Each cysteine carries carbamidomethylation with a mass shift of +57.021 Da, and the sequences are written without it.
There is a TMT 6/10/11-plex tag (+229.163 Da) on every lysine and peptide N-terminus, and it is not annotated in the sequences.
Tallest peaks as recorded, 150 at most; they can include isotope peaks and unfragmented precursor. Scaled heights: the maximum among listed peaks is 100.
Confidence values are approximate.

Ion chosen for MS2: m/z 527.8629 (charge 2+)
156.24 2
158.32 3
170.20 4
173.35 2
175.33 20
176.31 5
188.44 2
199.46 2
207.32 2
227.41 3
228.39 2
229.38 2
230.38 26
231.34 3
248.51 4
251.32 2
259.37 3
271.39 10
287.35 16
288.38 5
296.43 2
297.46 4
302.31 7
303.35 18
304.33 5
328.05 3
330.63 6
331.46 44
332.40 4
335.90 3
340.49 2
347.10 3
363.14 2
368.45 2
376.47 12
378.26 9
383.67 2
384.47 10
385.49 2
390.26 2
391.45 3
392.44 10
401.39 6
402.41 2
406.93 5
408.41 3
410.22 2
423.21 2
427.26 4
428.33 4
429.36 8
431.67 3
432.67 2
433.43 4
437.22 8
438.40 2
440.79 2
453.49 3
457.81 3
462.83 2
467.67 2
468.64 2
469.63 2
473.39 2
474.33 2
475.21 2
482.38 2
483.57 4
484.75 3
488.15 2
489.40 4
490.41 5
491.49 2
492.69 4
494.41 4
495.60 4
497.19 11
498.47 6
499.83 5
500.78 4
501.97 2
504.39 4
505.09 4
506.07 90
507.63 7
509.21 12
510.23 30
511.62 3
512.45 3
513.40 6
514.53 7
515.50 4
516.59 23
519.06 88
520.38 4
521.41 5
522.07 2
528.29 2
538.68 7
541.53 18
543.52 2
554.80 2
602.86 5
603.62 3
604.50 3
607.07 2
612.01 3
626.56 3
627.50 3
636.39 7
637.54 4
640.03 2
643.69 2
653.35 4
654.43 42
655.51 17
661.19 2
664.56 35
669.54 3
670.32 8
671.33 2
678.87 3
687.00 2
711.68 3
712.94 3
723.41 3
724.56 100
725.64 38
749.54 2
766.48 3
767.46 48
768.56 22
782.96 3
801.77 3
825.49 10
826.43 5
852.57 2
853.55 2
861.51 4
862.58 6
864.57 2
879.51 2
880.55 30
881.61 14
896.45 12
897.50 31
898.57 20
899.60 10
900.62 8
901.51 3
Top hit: TPILLLR
ID confidence: fairly confident
Next best: none
Precursor mass error: -0.1 ppm | Bonds covered: 6 of 6
Annotation:
* 175.33 = y1
* 303.35 = a1
* 331.46 = b1
* 401.39 = y3
* 428.33 = b2
* 513.40 = a3
* 519.06 = parent-H2O(2+)
* 541.53 = b3
* 627.50 = y5
* 654.43 = b4
* 655.51 = b4 13C
* 724.56 = y6
* 725.64 = y6 13C
* 767.46 = b5
* 768.56 = b5 13C
* 880.55 = b6
* 881.61 = b6 13C

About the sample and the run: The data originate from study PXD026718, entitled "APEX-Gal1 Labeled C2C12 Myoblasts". The analysed material came from Mus musculus. Sample details: strain: C2C12; material: myoblast cells; treatment: APEX-galectin-1 proximity labeling; extract: streptavidin enrichment of biotinylated proteins. Protein digestion was performed with trypsin. Instrument and fragmentation method: Orbitrap Fusion, CID. Expect fragment mass errors of up to 0.5 m/z.